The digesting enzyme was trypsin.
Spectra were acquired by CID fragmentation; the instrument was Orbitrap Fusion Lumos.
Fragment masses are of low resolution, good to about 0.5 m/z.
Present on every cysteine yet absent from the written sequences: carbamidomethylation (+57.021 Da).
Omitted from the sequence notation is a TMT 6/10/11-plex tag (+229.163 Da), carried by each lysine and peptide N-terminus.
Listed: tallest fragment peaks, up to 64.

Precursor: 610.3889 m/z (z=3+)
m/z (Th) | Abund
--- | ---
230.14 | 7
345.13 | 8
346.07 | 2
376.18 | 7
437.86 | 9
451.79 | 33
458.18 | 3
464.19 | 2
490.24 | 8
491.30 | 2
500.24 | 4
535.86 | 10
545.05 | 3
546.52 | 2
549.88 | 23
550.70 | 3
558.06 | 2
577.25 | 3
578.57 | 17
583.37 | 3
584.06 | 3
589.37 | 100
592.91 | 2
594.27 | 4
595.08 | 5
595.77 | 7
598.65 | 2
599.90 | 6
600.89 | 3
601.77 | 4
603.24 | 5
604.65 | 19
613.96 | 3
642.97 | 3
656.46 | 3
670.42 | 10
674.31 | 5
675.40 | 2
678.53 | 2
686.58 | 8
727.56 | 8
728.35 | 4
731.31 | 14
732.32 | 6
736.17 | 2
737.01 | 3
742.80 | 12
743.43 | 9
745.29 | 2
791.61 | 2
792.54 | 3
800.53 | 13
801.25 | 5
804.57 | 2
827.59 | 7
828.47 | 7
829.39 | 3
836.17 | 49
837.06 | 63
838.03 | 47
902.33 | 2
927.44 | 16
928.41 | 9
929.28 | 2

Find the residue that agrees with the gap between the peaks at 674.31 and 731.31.
Difference 57.00, in line with glycine (G) (residue mass 57.02).

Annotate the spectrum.
376.18 y1; 490.24 y2; 603.24 y3; 674.31 y4; 731.31 y5; 927.44 y7; 642.97 y8(2+); 686.58 y9(2+); 742.80 y10(2+); 345.13 b1; 458.18 b2; 451.79 b4(2+); 500.24 b5(2+); 549.88 b6(2+); 578.57 b7(2+); 613.96 b8(2+); 670.42 b9(2+); 727.56 b10(2+); 491.30 y2+i; 675.40 y4+i; 732.32 y5+i; 928.41 y7+i

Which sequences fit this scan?
  DLSKPVGALNK [99%]

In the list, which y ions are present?
y1, y2, y3, y4, y5, y7, y8, y9 and y10.